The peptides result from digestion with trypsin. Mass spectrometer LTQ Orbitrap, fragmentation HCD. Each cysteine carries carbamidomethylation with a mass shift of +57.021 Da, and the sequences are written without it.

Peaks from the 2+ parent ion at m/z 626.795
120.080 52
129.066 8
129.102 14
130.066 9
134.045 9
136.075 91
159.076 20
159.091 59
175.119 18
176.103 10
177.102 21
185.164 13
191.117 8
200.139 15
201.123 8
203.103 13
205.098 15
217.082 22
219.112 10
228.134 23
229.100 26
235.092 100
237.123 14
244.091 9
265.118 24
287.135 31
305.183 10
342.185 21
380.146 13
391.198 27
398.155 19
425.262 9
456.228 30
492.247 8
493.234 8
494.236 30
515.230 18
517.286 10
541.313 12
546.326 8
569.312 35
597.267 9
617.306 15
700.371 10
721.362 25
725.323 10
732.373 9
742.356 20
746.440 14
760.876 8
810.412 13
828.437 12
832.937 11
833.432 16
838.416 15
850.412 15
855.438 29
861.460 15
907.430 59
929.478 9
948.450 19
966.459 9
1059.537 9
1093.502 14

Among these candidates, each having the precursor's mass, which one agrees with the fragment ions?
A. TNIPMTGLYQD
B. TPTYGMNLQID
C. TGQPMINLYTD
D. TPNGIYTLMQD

Answer: C

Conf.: 99%
Annotation: [(235.092, "y2"), (136.075, "immonium Y"), (569.312, "internal PMINL"), (287.135, "b3"), (456.228, "internal PMIN"), (855.438, "b8"), (391.198, "internal NLY"), (217.082, "y2-H2O"), (342.185, "internal PMI"), (159.076, "b2"), (742.356, "b7"), (948.450, "y8-H2O"), (398.155, "y3"), (515.230, "b5"), (838.416, "b8-NH3"), (380.146, "y3-H2O"), (725.323, "b7-NH3"), (966.459, "y8"), (134.045, "y1"), (732.373, "internal PMINLY"), (493.234, "y4-H2O"), (492.247, "internal NLYT")]